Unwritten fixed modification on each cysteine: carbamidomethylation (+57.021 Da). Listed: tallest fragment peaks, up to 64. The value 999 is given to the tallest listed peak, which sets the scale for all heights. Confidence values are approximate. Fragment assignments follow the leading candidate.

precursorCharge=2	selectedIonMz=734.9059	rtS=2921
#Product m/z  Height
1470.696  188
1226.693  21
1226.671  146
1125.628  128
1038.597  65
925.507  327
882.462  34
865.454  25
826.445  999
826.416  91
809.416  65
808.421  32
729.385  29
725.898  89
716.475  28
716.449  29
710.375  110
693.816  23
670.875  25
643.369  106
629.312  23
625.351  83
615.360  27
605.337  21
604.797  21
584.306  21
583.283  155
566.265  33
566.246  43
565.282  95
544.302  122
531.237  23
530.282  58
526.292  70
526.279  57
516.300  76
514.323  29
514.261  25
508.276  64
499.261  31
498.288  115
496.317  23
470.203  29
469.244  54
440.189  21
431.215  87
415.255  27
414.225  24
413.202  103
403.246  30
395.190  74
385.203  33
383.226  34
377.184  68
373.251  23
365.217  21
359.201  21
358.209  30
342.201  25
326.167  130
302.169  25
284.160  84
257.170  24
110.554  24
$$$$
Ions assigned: 326.167: b3-H2O, 358.209: y3, 413.202: b4-H2O, 415.255: int LTSL, 431.215: b4, 469.244: int PNEK, 516.300: a5, 526.292: b5-H2O, 544.302: b5, 583.283: int PNEKN, 605.337: y11-NH3++, 625.351: b6-H2O, 643.369: b6, 725.898: precursor-H2O++, 729.385: y6, 808.421: y7-H2O, 809.416: y7-NH3, 826.445: y7, 925.507: y8, 1038.597: y9, 1125.628: y10, 1226.671: y11
Peptide call: ELTSLVPNEKNPK (0.99)
Elemental formula: C64H109N17O22
Precursor error: +2.7 ppm
Backbone bonds with an ion: 7 of 12
Source protein: Translocation protein sec63 (sec63, Q9HGN7)
Protein positions: 256-268
Organism: Schizosaccharomyces pombe
Precursor neutral mass: 1467.797 Da
Order not fixed by the main ion series: E1-L2, N8-K10, N11-K13

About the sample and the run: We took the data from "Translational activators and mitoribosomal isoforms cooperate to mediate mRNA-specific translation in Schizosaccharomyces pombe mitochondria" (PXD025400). The sample was prepared from Schizosaccharomyces pombe 927. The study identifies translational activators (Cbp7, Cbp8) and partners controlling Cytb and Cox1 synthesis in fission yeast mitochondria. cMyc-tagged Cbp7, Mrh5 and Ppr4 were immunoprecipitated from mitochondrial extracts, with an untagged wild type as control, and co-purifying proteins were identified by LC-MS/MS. Sample conditions: material: mitochondria; extract: anti-cMyc immunoprecipitate. The proteins were cleaved with trypsin. Acquired on timsTOF Pro.